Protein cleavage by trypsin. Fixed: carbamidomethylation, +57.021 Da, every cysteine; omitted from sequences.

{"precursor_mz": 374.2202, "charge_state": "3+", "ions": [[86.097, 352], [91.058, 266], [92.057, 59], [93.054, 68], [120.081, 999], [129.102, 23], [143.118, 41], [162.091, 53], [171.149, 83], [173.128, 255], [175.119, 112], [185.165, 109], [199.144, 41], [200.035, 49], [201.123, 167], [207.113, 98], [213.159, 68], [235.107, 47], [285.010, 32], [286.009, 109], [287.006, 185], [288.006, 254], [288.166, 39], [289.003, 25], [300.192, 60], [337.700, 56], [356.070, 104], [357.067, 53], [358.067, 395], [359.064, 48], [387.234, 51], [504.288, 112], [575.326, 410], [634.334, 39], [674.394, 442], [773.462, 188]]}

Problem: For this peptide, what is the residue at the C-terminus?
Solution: R, arginine.

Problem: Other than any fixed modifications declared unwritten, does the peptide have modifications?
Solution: None.

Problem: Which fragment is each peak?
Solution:
175.119,y1 +R
504.288,y4 +SNK
575.326,y5 +A
288.166,y5(2+)
674.394,y6 +V
337.700,y6(2+)
773.462,y7 +V
387.234,y7(2+)
235.107,b2 +FS
207.113,a2
171.149,int(VV-CO)
173.128,int(SI-CO)
185.165,int(IV-CO)
199.144,int(VV)
201.123,int(SI)
213.159,int(IV)
300.192,int(SIV)
86.097,Imm-L/I
120.081,Imm-F

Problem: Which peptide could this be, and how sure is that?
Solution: FSIVVASNKR
Probability correct: 99%

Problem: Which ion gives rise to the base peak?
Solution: The m/z 120.081 peak is Imm-F, meaning the immonium ion of phenylalanine.